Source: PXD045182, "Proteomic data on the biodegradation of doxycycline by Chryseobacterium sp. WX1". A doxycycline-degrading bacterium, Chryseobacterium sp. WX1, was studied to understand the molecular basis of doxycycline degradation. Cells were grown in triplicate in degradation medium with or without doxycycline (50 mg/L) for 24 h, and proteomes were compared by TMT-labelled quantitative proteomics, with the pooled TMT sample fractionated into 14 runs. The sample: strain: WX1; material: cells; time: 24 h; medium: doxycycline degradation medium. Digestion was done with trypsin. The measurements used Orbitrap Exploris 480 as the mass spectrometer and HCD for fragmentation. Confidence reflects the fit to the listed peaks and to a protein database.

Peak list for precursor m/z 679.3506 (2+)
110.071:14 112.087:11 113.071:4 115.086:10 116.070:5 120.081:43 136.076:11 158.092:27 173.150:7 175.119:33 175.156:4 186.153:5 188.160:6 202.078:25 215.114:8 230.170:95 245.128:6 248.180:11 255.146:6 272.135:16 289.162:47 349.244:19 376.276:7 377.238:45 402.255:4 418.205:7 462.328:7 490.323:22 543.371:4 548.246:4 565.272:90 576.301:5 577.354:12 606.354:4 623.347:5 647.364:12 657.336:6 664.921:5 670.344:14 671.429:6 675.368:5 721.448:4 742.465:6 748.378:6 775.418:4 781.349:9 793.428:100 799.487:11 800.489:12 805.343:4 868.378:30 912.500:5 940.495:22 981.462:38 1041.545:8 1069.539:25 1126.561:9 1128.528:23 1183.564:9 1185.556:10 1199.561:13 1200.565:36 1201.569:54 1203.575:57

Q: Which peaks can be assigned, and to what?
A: 175.119 = y1, 289.162 = y3, 418.205 = y4, 565.272 = y5, 781.349 = y7, 868.378 = y8, 981.462 = y9, 377.238 = b1, 490.323 = b2, 577.354 = b3, 793.428 = b5, 940.495 = b6, 1069.539 = b7, 1126.561 = b8, 158.092 = y1-NH3, 215.114 = y2-NH3, 272.135 = y3-NH3, 548.246 = y5-NH3, 775.418 = b5-H2O, 349.244 = a1, 462.328 = a2, 912.500 = a6, 1041.545 = a7, 670.344 = precursor-H2O++, 112.087 = Imm-R-NH3, 120.081 = Imm-F, 230.170 = whole tag

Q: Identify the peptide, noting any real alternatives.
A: [TMT6plex]-FLSTDFEGGR
Estimated probability: 99%

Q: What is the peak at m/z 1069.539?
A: Ion b7 is the peak at m/z 1069.539: the first 7 residues (FLSTDFE), charge 1+.